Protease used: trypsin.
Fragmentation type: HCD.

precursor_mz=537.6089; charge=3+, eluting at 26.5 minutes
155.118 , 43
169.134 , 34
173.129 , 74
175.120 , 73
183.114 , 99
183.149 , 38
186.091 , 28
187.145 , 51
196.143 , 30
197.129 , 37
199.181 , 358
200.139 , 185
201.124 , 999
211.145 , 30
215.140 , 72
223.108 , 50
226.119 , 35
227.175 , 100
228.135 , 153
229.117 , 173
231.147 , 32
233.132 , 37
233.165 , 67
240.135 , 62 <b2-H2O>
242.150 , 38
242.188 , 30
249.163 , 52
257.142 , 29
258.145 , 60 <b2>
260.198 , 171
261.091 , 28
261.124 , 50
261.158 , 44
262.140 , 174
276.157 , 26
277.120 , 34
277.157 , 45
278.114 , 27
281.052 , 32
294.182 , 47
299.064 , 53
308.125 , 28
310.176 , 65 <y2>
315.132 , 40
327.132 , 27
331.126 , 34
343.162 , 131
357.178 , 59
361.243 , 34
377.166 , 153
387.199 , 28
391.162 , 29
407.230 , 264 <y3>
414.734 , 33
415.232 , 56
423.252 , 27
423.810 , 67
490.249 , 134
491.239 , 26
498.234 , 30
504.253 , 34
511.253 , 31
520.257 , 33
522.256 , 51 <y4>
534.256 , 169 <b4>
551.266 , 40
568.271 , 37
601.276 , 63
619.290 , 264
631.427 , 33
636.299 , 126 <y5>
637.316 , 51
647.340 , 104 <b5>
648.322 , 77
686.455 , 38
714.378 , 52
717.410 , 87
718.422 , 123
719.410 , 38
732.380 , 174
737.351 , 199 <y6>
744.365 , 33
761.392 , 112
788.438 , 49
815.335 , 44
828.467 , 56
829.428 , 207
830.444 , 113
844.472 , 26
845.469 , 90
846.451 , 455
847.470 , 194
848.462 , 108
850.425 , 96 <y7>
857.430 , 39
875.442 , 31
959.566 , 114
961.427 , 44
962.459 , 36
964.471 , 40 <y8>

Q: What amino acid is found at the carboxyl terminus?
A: The residue is lysine (K).

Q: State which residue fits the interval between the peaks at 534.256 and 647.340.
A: The distance between the peaks is 113.084, which fits the residue mass of leucine or isoleucine (L/I), 113.084.

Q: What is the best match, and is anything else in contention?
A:
1. KEEFINITNDPYK - very high, 99%
Further peaks fit a co-eluting peptide: DLNIEIDDK (2+), giving b2 (229.117) | y2 (262.140) | b3 (343.162) | y3 (377.166) | y4 (490.249) | y5 (619.290) | y6 (732.380)